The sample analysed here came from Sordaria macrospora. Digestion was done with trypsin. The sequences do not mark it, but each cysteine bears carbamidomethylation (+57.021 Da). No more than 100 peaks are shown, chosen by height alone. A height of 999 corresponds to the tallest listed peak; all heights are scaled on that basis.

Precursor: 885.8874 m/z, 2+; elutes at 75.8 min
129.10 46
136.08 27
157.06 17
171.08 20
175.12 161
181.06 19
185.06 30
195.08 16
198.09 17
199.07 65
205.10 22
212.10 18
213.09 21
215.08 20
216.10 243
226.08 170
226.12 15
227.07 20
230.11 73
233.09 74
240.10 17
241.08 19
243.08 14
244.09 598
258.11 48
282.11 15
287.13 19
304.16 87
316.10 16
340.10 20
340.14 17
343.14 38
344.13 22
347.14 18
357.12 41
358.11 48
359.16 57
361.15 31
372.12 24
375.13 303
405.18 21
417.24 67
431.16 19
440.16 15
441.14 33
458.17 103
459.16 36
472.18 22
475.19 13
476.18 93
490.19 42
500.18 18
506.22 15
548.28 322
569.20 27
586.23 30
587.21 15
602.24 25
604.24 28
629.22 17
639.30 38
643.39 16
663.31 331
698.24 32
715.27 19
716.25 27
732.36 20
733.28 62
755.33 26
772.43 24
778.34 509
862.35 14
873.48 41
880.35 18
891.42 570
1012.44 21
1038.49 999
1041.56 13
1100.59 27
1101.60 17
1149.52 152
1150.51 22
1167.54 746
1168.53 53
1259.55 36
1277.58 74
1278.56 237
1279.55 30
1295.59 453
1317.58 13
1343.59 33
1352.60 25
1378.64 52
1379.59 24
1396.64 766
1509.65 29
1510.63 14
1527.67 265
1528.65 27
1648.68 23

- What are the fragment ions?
  * 175.12 = y1
* 304.16 = y2
* 417.24 = y3
* 548.28 = y4
* 663.31 = y5
* 778.34 = y6
* 891.42 = y7
* 1038.49 = y8
* 1167.54 = y9
* 1295.59 = y10
* 1396.64 = y11
* 1527.67 = y12
* 244.09 = b2
* 375.13 = b3
* 476.18 = b4
* 604.24 = b5
* 733.28 = b6
* 880.35 = b7
* 287.13 = y2-NH3
* 1149.52 = y9-H2O
* 1150.51 = y9-NH3
* 1277.58 = y10-H2O
* 1278.56 = y10-NH3
* 639.30 = y10-H2O^2+
* 226.08 = b2-H2O
* 227.07 = b2-NH3
* 357.12 = b3-H2O
* 358.11 = b3-NH3
* 458.17 = b4-H2O
* 459.16 = b4-NH3
* 586.23 = b5-H2O
* 587.21 = b5-NH3
* 715.27 = b6-H2O
* 716.25 = b6-NH3
* 862.35 = b7-H2O
* 216.10 = a2
* 347.14 = a3
* 205.10 = internal MT-CO
* 212.10 = internal TQ-H2O
* 215.08 = internal MT-H2O
* 230.11 = internal TQ
* 233.09 = internal MT
* 240.10 = internal QE-H2O
* 258.11 = internal QE
* 343.14 = internal MTQ-H2O
* 359.16 = internal TQE
* 361.15 = internal MTQ
* 405.18 = internal QEF
* 490.19 = internal EMTQ

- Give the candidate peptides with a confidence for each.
  NEMTQEFIDDMIER (secure)

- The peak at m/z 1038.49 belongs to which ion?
  Peak at m/z 1038.49, assigned y8: the last 8 residues (FIDDMIER), charge 1+.